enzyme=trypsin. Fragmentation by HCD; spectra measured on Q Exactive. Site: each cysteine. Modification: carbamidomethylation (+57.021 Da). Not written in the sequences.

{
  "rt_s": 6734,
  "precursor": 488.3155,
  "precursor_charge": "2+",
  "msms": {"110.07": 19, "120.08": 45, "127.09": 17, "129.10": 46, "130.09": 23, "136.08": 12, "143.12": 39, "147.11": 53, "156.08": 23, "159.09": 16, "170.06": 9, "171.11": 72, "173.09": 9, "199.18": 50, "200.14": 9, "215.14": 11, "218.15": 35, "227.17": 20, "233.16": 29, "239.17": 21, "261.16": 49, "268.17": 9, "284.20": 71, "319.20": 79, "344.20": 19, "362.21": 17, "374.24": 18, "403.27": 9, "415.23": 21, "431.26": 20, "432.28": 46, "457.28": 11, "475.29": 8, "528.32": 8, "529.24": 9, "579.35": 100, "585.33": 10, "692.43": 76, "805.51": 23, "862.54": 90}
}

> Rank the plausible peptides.
IGIIFLTAK [firm]

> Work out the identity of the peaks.
| m/z | ion |
|---|---|
| 147.11 | y(1)+ |
| 218.15 | y(2)+ |
| 319.20 | y(3)+ |
| 432.28 | y(4)+ |
| 579.35 | y(5)+ |
| 692.43 | y(6)+ |
| 805.51 | y(7)+ |
| 862.54 | y(8)+ |
| 171.11 | b(2)+ |
| 284.20 | b(3)+ |
| 129.10 | y(1)-H2O+ |
| 130.09 | y(1)-NH3+ |
| 200.14 | y(2)-H2O+ |
| 143.12 | a(2)+ |
| 173.09 | internal TA |
| 199.18 | internal II-CO |
| 215.14 | internal LT |
| 227.17 | internal II |
| 233.16 | internal IF-CO |
| 261.16 | internal IF |
| 344.20 | internal FLT-H2O |
| 362.21 | internal FLT |
| 374.24 | internal IIF |
| 431.26 | internal GIIF |
| 475.29 | internal IFLT |
| 120.08 | immonium F |

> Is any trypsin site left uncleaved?
No site was missed.

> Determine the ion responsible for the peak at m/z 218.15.
The peak at m/z 218.15 comes from y(2)+, that is, the last 2 residues (AK), charge 1+.

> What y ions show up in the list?
y1, y2, y3, y4, y5, y6, y7 and y8.

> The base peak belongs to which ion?
m/z: 579.35 | Ion: y(5)+ | Description: the last 5 residues (FLTAK), charge 1+